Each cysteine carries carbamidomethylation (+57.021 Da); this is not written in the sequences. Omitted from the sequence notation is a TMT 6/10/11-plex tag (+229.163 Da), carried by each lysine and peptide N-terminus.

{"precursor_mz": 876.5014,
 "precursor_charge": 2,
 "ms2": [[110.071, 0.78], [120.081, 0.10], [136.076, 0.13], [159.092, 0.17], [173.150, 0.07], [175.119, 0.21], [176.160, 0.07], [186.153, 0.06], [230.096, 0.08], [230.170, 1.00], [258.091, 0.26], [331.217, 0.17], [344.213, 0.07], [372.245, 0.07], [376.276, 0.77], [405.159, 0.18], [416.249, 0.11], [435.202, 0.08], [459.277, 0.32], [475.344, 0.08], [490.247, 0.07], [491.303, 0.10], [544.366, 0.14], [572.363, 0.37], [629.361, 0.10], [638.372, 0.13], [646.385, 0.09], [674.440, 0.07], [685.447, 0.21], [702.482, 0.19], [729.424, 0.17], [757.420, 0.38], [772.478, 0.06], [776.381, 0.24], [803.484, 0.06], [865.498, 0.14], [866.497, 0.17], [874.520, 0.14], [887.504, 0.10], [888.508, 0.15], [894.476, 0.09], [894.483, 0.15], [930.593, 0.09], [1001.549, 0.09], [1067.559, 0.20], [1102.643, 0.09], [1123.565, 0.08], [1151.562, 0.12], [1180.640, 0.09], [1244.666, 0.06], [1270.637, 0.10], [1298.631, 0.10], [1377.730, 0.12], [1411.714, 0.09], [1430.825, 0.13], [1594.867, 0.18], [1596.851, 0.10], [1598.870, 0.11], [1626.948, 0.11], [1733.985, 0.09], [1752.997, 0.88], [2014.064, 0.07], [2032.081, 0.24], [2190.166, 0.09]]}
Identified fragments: y1 +K = 376.276, y2 +D = 491.303, y3 +F = 638.372, y6 +GGI = 865.498, y8 +SD = 1067.559, y9 +I = 1180.640, b1 +T = 331.217, b2 +Q = 459.277, b3 +L = 572.363, b4 +I = 685.447, b5 +S = 772.478, b6 +D = 887.504, b8 +GG = 1001.549, b10-NH3 = 1244.666, a3 = 544.366, imm. F = 120.081, cleaved tag = 230.170
Best hit: TQLISDGGIFDK [secure, 99%]
Modifications: only the fixed ones
Bond coverage: 10 of 11
Protein: Polyunsaturated fatty acid lipoxygenase ALOX12 (ALOX12, P18054)
Protein positions: 405-416

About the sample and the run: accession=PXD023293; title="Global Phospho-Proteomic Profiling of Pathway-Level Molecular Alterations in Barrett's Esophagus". The analysed material came from Homo sapiens. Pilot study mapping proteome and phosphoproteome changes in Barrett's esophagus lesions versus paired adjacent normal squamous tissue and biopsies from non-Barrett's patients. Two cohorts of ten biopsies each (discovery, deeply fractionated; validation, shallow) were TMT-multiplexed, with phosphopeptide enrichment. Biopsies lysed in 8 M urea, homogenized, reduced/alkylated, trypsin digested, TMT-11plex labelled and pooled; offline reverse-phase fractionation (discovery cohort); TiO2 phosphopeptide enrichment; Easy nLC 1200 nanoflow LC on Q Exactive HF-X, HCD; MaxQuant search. Sample details: material: esophageal biopsy; multiplexed: Barrett's esophagus, paired adjacent normal and non-Barrett's control biopsies. Protease: trypsin. Instrument of acquisition: Q Exactive HF-X. These are deconvoluted peaks, so an ion of higher charge, the precursor included, can appear at its 1+ m/z.